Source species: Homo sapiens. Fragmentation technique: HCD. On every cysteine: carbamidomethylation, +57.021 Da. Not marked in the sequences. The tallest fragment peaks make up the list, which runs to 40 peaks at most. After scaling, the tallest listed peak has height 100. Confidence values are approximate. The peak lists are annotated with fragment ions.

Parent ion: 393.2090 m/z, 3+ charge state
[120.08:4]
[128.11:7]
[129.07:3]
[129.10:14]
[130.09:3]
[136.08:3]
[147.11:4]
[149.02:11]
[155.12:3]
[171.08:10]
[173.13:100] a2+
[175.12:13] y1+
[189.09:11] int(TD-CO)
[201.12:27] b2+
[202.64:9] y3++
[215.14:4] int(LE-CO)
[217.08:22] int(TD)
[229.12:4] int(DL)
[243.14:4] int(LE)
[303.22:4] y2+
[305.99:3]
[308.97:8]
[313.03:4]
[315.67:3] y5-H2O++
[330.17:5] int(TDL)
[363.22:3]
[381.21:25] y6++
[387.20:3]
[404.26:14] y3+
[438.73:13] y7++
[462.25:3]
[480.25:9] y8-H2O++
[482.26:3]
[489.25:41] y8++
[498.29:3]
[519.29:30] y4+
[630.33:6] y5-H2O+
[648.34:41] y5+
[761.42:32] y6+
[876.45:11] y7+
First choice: TVTDLEDTKR
Confidence: 99%
Modifications: none | Formula: C48H84N14O20 | Calculated mass: 1176.5986 Da | Cleavages seen: 8 of 9 | Protein match: AP-2 complex subunit alpha-2 (AP2A2, O94973) | Location: 623-632 | Organism: Homo sapiens | Neutral mass: 1176.605 Da | Residues the ladder does not order: T1-V2